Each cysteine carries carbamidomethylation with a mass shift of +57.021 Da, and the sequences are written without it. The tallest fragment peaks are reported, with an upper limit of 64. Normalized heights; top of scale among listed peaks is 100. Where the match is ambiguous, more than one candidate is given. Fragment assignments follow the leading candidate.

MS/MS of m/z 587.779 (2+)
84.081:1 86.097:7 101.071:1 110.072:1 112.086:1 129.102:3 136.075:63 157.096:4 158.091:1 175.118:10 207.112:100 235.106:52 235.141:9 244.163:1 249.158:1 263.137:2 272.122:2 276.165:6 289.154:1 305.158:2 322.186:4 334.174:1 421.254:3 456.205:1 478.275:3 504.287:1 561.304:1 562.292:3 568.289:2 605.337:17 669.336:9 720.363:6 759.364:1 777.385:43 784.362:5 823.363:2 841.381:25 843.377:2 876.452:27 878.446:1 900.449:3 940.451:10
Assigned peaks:
| m/z | ion |
|---|---|
| 207.112 | a2 |
| 136.075 | Y immonium |
| 235.106 | b2 |
| 777.385 | y7-64 |
| 876.452 | y8-64 |
| 841.381 | y7 |
| 605.337 | y5-64 |
| 940.451 | y8 |
| 175.118 | y1 |
| 235.141 | internal YV-28 |
| 669.336 | y5 |
| 720.363 | y6-64 |
| 784.362 | y6 |
| 322.186 | y2 |
| 157.096 | internal VG |
| 129.102 | internal VG-28 |
| 421.254 | y3 |
| 568.289 | y4 |
| 272.122 | internal VGD |
| 305.158 | y2-17 |
| 263.137 | internal YV |
| 112.086 | R-17 immonium |
| 504.287 | y4-64 |
| 158.091 | y1-17 |
| 334.174 | b3 |
Call: AYVGDTM(ox)VFR
Confidence: near certain
Modified residues: oxidation on M7
Chemical formula: C52H79N13O16S
Matched intensity: 91%
Bond coverage: 8 of 9
Protein's organism: Nitrospira moscoviensis
Observed mass: 1173.543 Da

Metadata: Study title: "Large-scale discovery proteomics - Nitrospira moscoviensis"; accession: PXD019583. Sample origin: Nitrospira moscoviensis. Conditions of this sample: run type: fraction series; strain: M-1; genome: NZ_CP011801.1; material: cells; medium: NOB mineral salts medium with nitrite; setting: membrane bioreactor, steady state; extract: soluble protein fraction, high pH reversed-phase fractionated; fraction: high pH fraction 4. The digesting enzyme was trypsin. Acquisition instrument: Q Exactive.